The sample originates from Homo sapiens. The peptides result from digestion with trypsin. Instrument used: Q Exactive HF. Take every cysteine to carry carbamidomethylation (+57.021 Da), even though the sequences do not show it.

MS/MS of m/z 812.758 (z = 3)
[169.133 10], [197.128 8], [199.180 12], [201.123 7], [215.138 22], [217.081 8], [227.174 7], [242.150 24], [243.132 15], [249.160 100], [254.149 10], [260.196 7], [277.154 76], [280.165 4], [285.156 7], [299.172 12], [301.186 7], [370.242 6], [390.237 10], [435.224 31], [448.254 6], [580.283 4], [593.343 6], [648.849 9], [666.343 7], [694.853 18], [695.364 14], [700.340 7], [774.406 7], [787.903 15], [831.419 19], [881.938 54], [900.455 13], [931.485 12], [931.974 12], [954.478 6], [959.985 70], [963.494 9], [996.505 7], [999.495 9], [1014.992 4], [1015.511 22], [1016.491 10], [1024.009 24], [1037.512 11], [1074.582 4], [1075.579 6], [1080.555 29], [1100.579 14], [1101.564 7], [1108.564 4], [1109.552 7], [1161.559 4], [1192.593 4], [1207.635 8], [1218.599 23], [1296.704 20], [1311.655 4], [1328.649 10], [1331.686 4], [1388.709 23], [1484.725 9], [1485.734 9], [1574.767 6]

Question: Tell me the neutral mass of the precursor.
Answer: 2435.252 Da, found by subtracting 1.00728 from the m/z and multiplying the difference by 3.

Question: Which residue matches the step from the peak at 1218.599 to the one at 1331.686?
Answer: Observed difference: 113.087. Matching residue: leucine or isoleucine (L/I). Residue mass: 113.084.

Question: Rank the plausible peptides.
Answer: YILQGVTSWGLGCARPNKPGVY (99%)

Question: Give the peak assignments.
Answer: 199.180 [internal-IL-CO]; 201.123 [internal-VT]; 227.174 [internal-IL]; 242.150 [internal-LQ]; 249.160 [a_2+]; 254.149 [internal-PGV]; 277.154 [b_2+]; 285.156 [internal-QGV]; 299.172 [internal-LQG]; 390.237 [b_3+]; 435.224 [y_4+]; 593.343 [internal-PNKPGV]; 666.343 [y_12++]; 694.853 [y_13++]; 774.406 [y_7+]; 787.903 [y_14++]; 831.419 [y_15++]; 881.938 [y_16++]; 931.485 [y_17++]; 959.985 [y_18++]; 1014.992 [y_19-H2O++]; 1015.511 [y_19-NH3++]; 1024.009 [y_19++]; 1080.555 [y_20++]; 1218.599 [y_11+]; 1331.686 [y_12+]; 1388.709 [y_13+]; 1574.767 [y_14+]

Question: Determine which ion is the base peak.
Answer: The m/z 249.160 peak is a_2+, meaning the first 2 residues (YI), charge 1+, minus CO.

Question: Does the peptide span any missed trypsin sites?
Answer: Missed sites: 0.